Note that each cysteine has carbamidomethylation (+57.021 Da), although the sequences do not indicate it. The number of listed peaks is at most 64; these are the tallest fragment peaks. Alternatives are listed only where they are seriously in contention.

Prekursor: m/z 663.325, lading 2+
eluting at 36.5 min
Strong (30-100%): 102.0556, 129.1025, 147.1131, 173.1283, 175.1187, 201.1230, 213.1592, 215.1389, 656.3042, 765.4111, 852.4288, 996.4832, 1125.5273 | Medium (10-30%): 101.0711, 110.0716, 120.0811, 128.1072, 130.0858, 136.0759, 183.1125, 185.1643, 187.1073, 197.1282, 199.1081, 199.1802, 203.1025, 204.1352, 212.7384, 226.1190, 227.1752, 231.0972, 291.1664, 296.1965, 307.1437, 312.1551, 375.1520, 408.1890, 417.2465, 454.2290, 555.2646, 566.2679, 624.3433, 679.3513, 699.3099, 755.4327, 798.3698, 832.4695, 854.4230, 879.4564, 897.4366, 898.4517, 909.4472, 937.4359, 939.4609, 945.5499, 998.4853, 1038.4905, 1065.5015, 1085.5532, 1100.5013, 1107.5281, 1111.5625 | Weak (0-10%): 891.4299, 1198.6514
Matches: {"VTEGSPVTFTCK": "99%"}
Modifications: only the fixed ones
Theoretical neutral mass: 1324.6333 Da
Protein: Myopalladin (Mypn, Q5DTJ9)
Taxon: Mus musculus
Fragment ions: immonium E at 102.0556; immonium F at 120.0811; y(1)-H2O at 129.1025; y(1)-NH3 at 130.0858; y(1) at 147.1131; a(2) at 173.1283; b(2)-H2O at 183.1125; b(2) at 201.1230; y(2) at 307.1437; b(3)-H2O at 312.1551; internal-TEGS at 375.1520; y(3) at 408.1890; y(4) at 555.2646; y(5) at 656.3042; y(7) at 852.4288; y(8) at 939.4609; y(9) at 996.4832; y(10) at 1125.5273

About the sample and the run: Species of origin: Mus musculus. The peptides result from digestion with trypsin. Instrument = Q Exactive HF; fragmentation = HCD.